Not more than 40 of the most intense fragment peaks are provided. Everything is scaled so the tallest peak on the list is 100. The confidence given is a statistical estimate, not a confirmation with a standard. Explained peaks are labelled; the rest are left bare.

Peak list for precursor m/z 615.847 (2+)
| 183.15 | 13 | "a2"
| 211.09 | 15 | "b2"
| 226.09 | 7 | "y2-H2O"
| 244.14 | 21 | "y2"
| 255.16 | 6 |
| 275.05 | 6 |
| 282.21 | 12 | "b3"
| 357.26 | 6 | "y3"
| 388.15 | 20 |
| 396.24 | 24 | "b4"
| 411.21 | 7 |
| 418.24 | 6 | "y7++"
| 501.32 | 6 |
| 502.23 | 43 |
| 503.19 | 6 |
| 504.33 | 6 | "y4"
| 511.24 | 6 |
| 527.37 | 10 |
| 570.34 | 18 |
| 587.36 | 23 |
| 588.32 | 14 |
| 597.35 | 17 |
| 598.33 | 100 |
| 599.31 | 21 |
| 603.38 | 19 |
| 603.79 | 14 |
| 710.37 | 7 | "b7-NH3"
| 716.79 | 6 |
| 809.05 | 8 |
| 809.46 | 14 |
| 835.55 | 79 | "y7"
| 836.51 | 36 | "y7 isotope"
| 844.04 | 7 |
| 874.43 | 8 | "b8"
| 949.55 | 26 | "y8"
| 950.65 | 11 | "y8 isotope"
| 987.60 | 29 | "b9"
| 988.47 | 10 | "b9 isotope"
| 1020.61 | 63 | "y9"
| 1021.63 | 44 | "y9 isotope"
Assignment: PIANPAYFIPK
P(correct): 0.99
Modified residues: none
Monoisotopic mass: 1229.6808 Da
Explained intensity: 53%
Cleavages seen: 6 of 10
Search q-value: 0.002
Specificity: one end was not made by the enzyme
Residues the ladder does not order: P1-I2, P5-Y7, P10-K11

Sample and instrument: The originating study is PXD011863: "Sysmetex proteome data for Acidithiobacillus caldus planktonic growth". The biological source of the sample is Acidithiobacillus caldus. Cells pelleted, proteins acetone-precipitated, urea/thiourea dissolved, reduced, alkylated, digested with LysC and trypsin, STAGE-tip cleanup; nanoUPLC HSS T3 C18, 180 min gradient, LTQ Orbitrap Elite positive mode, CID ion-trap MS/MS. The proteins were cleaved with trypsin. Run on LTQ Orbitrap Elite. Fragment masses are of low resolution, good to about 0.5 m/z.